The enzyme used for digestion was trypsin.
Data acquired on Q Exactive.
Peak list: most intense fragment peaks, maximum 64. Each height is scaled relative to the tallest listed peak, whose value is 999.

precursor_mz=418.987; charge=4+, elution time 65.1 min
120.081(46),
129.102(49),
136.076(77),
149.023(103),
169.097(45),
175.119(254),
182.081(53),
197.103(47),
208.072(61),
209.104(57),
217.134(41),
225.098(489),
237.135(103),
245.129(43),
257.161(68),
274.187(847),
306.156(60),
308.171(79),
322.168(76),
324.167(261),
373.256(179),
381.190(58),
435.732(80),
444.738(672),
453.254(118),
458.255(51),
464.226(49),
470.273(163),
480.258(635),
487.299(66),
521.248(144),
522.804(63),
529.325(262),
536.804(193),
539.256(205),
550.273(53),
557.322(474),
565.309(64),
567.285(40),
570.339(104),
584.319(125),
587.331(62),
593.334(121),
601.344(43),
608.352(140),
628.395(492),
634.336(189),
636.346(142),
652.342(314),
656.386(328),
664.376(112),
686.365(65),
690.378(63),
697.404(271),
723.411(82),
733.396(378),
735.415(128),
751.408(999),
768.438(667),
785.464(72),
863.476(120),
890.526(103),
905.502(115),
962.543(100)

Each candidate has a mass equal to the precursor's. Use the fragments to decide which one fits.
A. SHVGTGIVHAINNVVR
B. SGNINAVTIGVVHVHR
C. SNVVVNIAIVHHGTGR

SHVGTGIVHAINNVVR, option A. Matched fragment ions of the b and y series: 15 for A, 1 for B and 1 for C.

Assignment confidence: very high, 99%
Annotation:
175.119: y1
197.103: a2
209.104: HA internal
225.098: b2
237.135: HV internal
257.161: y2-NH3
274.187: y2
306.156: b3-H2O
308.171: VHA internal
324.167: b3
373.256: y3
381.190: b4
435.732: b9-H2O 2+
444.738: b9 2+
453.254: y8-NH3 2+
464.226: b5-H2O
470.273: y4-NH3
480.258: b10 2+
487.299: y4
521.248: b6-H2O
536.804: b11 2+
539.256: b6
584.319: y5-NH3
601.344: y5
634.336: b7-H2O
652.342: b7
697.404: y6-NH3
723.411: a8
733.396: b8-H2O
751.408: b8
768.438: y7-NH3
785.464: y7
905.502: y8-NH3